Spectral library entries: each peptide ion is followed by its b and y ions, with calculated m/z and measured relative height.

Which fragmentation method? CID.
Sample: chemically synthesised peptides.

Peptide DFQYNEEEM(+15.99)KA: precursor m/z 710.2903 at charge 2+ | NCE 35
1330.526 = 1 [b10]
1202.431 = 36 [b9]
1157.478 = 18 [y9]
1055.395 = 14 [b8]
1029.419 = 100 [y8]
926.353 = 25 [b7]
866.356 = 82 [y7]
797.310 = 33 [b6]
752.313 = 31 [y6]
668.267 = 17 [b5]
665.766 = 30 [b10^2]
652.777 = 13 [y10^2]
623.271 = 44 [y5]
579.243 = 61 [y9^2]
554.225 = 36 [b4]
515.213 = 1 [y8^2]
494.228 = 27 [y4]
433.682 = 2 [y7^2]
391.161 = 36 [b3]
365.185 = 17 [y3]
312.139 = 1 [y5^2]
263.103 = 11 [b2]
218.150 = 9 [y2]

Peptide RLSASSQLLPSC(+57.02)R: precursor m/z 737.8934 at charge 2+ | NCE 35
1318.678 = 21 [y12]
1300.668 = 11 [b12]
1205.594 = 16 [y11]
1140.637 = 4 [b11]
1118.562 = 5 [y10]
1047.525 = 8 [y9]
960.493 = 7 [y8]
956.552 = 87 [b9]
873.461 = 8 [y7]
843.468 = 19 [b8]
745.403 = 5 [y6]
730.384 = 100 [b7]
632.318 = 18 [y5]
603.301 = 3 [y11^2]
602.326 = 4 [b6]
527.306 = 5 [b10^2]
524.266 = 2 [y9^2]
519.234 = 44 [y4]
515.294 = 4 [b5]
437.234 = 2 [y7^2]
428.262 = 5 [b4]
422.238 = 5 [b8^2]
422.182 = 5 [y3]
373.205 = 2 [y6^2]
365.696 = 4 [b7^2]
357.224 = 3 [b3]
335.150 = 5 [y2]
270.192 = 3 [b2]

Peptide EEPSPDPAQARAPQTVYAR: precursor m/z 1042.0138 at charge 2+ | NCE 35
1908.909 = 1 [b18]
1674.808 = 1 [b16]
1575.740 = 1 [b15]
1543.798 = 1 [y14]
1474.692 = 1 [b14]
1428.771 = 1 [y13]
1260.681 = 1 [y11]
1249.581 = 1 [b12]
1178.544 = 1 [b11]
1132.622 = 1 [y10]
1061.585 = 1 [y9]
1022.443 = 1 [b10]
977.492 = 4 [y18^2]
954.958 = 1 [b18^2]
951.405 = 1 [b9]
912.971 = 16 [y17^2]
905.484 = 3 [y8]
864.445 = 1 [y16^2]
837.908 = 1 [b16^2]
834.447 = 2 [y7]
823.347 = 1 [b8]
788.374 = 1 [b15^2]
772.402 = 1 [y14^2]
752.310 = 1 [b7]
737.850 = 1 [b14^2]
737.394 = 1 [y6]
714.889 = 100 [y13^2]
673.820 = 1 [b13^2]
666.363 = 1 [y12^2]
630.844 = 1 [y11^2]
625.294 = 1 [b12^2]
609.336 = 1 [y5]
540.230 = 1 [b5]
531.296 = 1 [y9^2]
508.288 = 1 [y4]
443.177 = 1 [b4]
409.219 = 1 [y3]
356.145 = 1 [b3]

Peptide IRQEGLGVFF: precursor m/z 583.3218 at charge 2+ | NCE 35
1052.552 = 1 [y9]
1000.557 = 10 [b9]
896.451 = 2 [y8]
853.489 = 100 [b8]
768.393 = 1 [y7]
754.421 = 4 [b7]
697.399 = 19 [b6]
639.350 = 3 [y6]
527.294 = 6 [b4]
500.782 = 61 [b9^2]
469.245 = 6 [y4]
427.248 = 12 [b8^2]
412.223 = 1 [y3]
398.251 = 1 [b3]
377.714 = 1 [b7^2]
349.203 = 1 [b6^2]
313.155 = 71 [y2]
270.192 = 2 [b2]
166.086 = 3 [y1]

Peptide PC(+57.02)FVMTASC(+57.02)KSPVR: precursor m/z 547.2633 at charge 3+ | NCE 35
1235.624 = 1 [y11]
1182.510 = 1 [b10]
1136.555 = 1 [y10]
1054.416 = 1 [b9]
1005.515 = 2 [y9]
904.467 = 2 [y8]
894.385 = 1 [b8]
833.430 = 6 [y7]
807.353 = 2 [b7]
771.865 = 53 [y13^2]
746.398 = 6 [y6]
736.316 = 2 [b6]
733.335 = 3 [b13^2]
691.850 = 100 [y12^2]
683.801 = 5 [b12^2]
635.275 = 6 [b11^2]
635.268 = 6 [b5]
618.315 = 21 [y11^2]
586.367 = 8 [y5]
568.781 = 10 [y10^2]
504.228 = 7 [b4]
503.261 = 8 [y9^2]
458.272 = 19 [y4]
452.737 = 2 [y8^2]
417.219 = 6 [y7^2]
405.159 = 5 [b3]
373.703 = 3 [y6^2]
371.240 = 6 [y3]
293.687 = 1 [y5^2]
274.187 = 1 [y2]
258.091 = 14 [b2]
229.640 = 1 [y4^2]
186.124 = 1 [y3^2]
175.119 = 2 [y1]

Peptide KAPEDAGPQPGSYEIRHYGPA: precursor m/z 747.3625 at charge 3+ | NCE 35
1814.846 = 1 [y17]
1699.819 = 1 [y16]
1696.829 = 1 [b16]
1628.782 = 1 [y15]
1571.760 = 1 [y14]
1540.728 = 1 [b15]
1474.707 = 1 [y13]
1427.644 = 1 [b14]
1346.649 = 7 [y12]
1298.601 = 1 [b13]
1249.596 = 2 [y11]
1192.575 = 2 [y10]
1135.538 = 1 [b12]
1105.542 = 4 [y9]
1056.493 = 30 [y20^2]
1048.506 = 2 [b11]
1027.490 = 19 [b19^2]
1020.974 = 100 [y19^2]
998.979 = 21 [b18^2]
991.484 = 1 [b10]
972.448 = 9 [y18^2]
942.479 = 7 [y8]
917.448 = 25 [b17^2]
907.926 = 27 [y17^2]
894.432 = 17 [b9]
850.413 = 37 [y16^2]
848.918 = 4 [b16^2]
814.894 = 17 [y15^2]
813.437 = 5 [y7]
786.384 = 16 [y14^2]
770.868 = 2 [b15^2]
766.373 = 2 [b8]
737.857 = 1 [y13^2]
714.326 = 1 [b14^2]
700.353 = 7 [y6]
673.828 = 43 [y12^2]
669.320 = 6 [b7]
625.302 = 1 [y11^2]
612.299 = 4 [b6]
596.791 = 3 [y10^2]
568.273 = 1 [b12^2]
553.275 = 3 [y9^2]
544.251 = 3 [y5]
541.262 = 6 [b5]
496.246 = 1 [b10^2]
471.743 = 1 [y8^2]
447.719 = 1 [b9^2]
426.235 = 2 [b4]
407.222 = 5 [y7^2]
407.193 = 5 [y4]
383.690 = 1 [b8^2]
350.680 = 1 [y6^2]
335.164 = 1 [b7^2]
306.653 = 1 [b6^2]
297.192 = 1 [b3]
271.134 = 1 [b5^2]
244.129 = 2 [y3]

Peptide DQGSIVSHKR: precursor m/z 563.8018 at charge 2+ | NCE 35
952.485 = 19 [b9]
883.511 = 27 [y8]
826.489 = 9 [y7]
824.390 = 4 [b8]
739.457 = 24 [y6]
687.331 = 1 [b7]
626.373 = 35 [y5]
600.299 = 2 [b6]
527.305 = 38 [y4]
506.288 = 100 [y9^2]
501.230 = 3 [b5]
442.259 = 36 [y8^2]
440.273 = 10 [y3]
413.748 = 4 [y7^2]
412.698 = 1 [b8^2]
388.146 = 4 [b4]
370.232 = 4 [y6^2]
313.690 = 1 [y5^2]
303.214 = 6 [y2]
301.114 = 4 [b3]
244.093 = 8 [b2]
175.119 = 6 [y1]

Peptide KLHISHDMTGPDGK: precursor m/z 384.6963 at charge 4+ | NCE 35
831.447 = 1 [b7]
820.351 = 1 [y8]
716.420 = 1 [b6]
705.324 = 2 [y7]
704.338 = 1 [y13^2]
695.333 = 1 [b13^2]
666.822 = 1 [b12^2]
579.361 = 4 [b5]
579.266 = 4 [y11^2]
574.283 = 46 [y6]
560.782 = 50 [b10^2]
532.271 = 20 [b9^2]
492.329 = 3 [b4]
481.747 = 30 [b8^2]
479.208 = 1 [y9^2]
473.235 = 58 [y5]
469.894 = 7 [y13^3]
463.891 = 8 [b13^3]
416.227 = 100 [b7^2]
416.214 = 100 [y4]
410.679 = 1 [y8^2]
406.541 = 1 [b11^3]
386.513 = 1 [y11^3]
379.245 = 12 [b3]
374.190 = 22 [b10^3]
358.714 = 10 [b6^2]
355.183 = 22 [b9^3]
353.165 = 7 [y7^2]
348.819 = 1 [y10^3]
321.501 = 25 [b8^3]
319.161 = 12 [y3]
287.645 = 16 [y6^2]
277.821 = 14 [b7^3]
246.668 = 2 [b4^2]
242.186 = 2 [b2]
239.478 = 1 [b6^3]
237.121 = 17 [y5^2]
208.611 = 25 [y4^2]
204.134 = 72 [y2]
190.126 = 1 [b3^2]
160.084 = 1 [y3^2]
147.113 = 3 [y1]
127.087 = 1 [b3^3]
121.597 = 1 [b2^2]

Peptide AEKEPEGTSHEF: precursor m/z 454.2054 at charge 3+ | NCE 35
1032.427 = 1 [y9]
903.384 = 1 [y8]
842.389 = 1 [b8]
806.332 = 1 [y7]
741.341 = 3 [b7]
684.320 = 11 [b6]
677.289 = 39 [y6]
645.286 = 27 [y11^2]
620.267 = 8 [y5]
598.265 = 16 [b11^2]
580.765 = 100 [y10^2]
555.277 = 3 [b5]
533.744 = 6 [b10^2]
519.220 = 23 [y4]
516.717 = 2 [y9^2]
465.214 = 1 [b9^2]
458.225 = 5 [b4]
432.188 = 18 [y3]
421.698 = 13 [b8^2]
403.669 = 2 [y7^2]
371.174 = 9 [b7^2]
342.664 = 44 [b6^2]
339.148 = 17 [y6^2]
329.182 = 5 [b3]
310.637 = 6 [y5^2]
295.129 = 2 [y2]
278.142 = 6 [b5^2]
260.114 = 1 [y4^2]
229.616 = 1 [b4^2]
201.087 = 26 [b2]
166.086 = 6 [y1]
165.095 = 1 [b3^2]

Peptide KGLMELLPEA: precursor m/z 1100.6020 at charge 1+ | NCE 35
1011.554 = 12 [b9]
972.507 = 1 [y9]
915.486 = 1 [y8]
882.512 = 3 [b8]
802.401 = 1 [y7]
785.459 = 100 [b7]
672.375 = 14 [b6]
671.361 = 1 [y6]
559.291 = 6 [b5]
542.318 = 1 [y5]
430.248 = 1 [b4]
429.234 = 1 [y4]
316.150 = 1 [y3]

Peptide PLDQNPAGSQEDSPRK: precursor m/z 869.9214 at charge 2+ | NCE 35
1592.730 = 1 [b15]
1528.699 = 3 [y14]
1413.672 = 3 [y13]
1339.576 = 3 [b13]
1285.613 = 16 [y12]
1252.544 = 51 [b12]
1171.570 = 100 [y11]
1137.517 = 5 [b11]
1074.517 = 8 [y10]
1008.474 = 4 [b10]
1003.480 = 31 [y9]
946.459 = 15 [y8]
880.416 = 2 [b9]
859.427 = 8 [y7]
821.395 = 11 [y15^2]
796.869 = 18 [b15^2]
793.384 = 5 [b8]
764.853 = 24 [y14^2]
736.362 = 5 [b7]
731.368 = 9 [y6]
707.339 = 30 [y13^2]
665.325 = 3 [b6]
643.310 = 4 [y12^2]
602.326 = 10 [y5]
586.289 = 7 [y11^2]
568.273 = 16 [b5]
487.299 = 63 [y4]
454.230 = 9 [b4]
400.267 = 7 [y3]
326.171 = 7 [b3]
303.214 = 1 [y2]